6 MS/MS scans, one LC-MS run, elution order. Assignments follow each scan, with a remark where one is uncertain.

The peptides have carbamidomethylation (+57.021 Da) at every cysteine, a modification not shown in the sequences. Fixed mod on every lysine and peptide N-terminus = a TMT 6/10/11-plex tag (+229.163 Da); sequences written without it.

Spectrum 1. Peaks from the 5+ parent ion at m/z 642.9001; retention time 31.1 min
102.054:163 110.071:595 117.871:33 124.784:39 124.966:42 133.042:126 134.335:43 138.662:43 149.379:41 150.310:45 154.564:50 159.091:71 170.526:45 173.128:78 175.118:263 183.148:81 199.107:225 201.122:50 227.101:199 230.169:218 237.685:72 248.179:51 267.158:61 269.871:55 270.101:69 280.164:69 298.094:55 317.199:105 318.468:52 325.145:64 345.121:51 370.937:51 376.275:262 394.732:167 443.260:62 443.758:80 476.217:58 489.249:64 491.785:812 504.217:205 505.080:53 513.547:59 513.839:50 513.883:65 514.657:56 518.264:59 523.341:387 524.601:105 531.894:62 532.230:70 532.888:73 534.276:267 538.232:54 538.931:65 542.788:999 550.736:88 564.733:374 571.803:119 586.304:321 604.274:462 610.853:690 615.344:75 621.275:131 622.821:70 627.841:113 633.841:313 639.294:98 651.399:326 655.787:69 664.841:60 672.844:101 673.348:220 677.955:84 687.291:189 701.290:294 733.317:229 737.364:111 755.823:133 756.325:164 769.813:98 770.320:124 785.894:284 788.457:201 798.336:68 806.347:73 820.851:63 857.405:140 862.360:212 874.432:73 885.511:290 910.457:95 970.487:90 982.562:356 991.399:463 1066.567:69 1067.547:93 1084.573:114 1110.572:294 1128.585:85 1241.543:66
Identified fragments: no assignments
Interpretation: none found

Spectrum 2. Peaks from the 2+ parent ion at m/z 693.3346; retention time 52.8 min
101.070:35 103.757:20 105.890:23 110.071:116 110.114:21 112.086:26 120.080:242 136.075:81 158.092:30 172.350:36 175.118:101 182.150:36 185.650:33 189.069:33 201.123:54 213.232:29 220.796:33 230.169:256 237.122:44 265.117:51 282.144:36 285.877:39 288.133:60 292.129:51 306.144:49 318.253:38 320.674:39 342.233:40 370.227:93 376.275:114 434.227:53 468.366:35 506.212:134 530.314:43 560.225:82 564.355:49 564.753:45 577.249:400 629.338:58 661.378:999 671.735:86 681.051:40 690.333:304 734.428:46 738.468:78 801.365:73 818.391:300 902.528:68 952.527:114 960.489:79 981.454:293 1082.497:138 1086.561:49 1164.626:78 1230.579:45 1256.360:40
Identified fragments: no assignments
Interpretation: unknown

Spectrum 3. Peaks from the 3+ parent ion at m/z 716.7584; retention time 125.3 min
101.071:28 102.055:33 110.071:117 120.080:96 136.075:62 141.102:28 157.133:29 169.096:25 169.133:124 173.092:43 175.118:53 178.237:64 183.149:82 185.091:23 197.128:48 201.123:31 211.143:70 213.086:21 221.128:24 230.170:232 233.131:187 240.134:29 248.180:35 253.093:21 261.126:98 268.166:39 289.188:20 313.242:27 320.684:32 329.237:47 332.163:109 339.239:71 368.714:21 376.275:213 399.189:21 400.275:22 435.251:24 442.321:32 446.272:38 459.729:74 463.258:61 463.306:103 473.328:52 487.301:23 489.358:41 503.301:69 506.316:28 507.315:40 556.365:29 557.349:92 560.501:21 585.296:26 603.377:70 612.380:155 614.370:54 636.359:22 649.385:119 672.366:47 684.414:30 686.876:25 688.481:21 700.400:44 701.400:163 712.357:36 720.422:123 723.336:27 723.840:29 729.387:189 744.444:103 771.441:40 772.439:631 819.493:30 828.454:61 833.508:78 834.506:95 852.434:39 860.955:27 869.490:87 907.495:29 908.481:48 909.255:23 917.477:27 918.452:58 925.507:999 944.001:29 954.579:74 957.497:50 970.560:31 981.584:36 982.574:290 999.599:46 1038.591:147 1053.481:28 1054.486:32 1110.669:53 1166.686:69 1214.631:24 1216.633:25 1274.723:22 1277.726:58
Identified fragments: no assignments
Interpretation: unassigned

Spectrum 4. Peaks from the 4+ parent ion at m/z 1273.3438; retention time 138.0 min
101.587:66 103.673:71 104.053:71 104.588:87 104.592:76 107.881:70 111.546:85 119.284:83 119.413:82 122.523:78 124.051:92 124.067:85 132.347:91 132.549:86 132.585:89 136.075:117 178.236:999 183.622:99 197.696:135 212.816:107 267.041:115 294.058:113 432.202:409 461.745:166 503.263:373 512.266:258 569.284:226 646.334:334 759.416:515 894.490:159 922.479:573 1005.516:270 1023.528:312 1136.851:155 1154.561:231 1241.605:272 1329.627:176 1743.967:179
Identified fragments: no assignments
Interpretation: not identified

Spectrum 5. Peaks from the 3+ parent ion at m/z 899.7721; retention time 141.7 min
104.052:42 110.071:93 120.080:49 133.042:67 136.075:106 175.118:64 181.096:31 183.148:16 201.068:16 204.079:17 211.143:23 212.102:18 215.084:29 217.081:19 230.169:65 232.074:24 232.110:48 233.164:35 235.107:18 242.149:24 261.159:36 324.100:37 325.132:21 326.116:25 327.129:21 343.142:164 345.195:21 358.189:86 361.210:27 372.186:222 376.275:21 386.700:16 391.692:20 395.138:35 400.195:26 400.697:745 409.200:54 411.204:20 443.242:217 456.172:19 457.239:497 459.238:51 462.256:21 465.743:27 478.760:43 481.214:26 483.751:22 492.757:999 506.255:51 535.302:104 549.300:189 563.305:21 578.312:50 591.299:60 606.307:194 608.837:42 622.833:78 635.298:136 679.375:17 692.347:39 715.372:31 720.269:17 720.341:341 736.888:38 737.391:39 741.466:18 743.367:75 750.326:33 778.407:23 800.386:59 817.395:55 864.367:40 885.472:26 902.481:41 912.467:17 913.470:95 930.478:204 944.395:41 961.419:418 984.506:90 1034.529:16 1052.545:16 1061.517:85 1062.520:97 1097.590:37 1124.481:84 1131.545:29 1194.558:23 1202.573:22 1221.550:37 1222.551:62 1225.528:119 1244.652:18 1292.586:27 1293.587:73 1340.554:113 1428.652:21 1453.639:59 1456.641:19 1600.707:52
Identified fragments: no assignments
Interpretation: none found

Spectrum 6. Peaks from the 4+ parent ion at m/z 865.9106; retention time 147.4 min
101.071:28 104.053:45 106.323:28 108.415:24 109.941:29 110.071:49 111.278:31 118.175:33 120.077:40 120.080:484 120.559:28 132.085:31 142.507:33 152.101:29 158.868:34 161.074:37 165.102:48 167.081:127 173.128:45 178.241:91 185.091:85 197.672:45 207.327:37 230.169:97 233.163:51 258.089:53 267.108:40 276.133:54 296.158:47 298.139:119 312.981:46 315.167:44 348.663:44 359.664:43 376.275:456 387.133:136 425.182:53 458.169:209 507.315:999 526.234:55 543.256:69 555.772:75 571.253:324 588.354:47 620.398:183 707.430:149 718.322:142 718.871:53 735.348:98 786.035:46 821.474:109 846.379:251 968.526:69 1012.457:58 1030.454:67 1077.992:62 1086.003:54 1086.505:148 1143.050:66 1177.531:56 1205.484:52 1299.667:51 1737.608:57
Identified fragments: no assignments
Interpretation: no confident match

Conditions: Organism(s): Felis catus. The protease used was trypsin. The mass spectrometer was Orbitrap Fusion Lumos.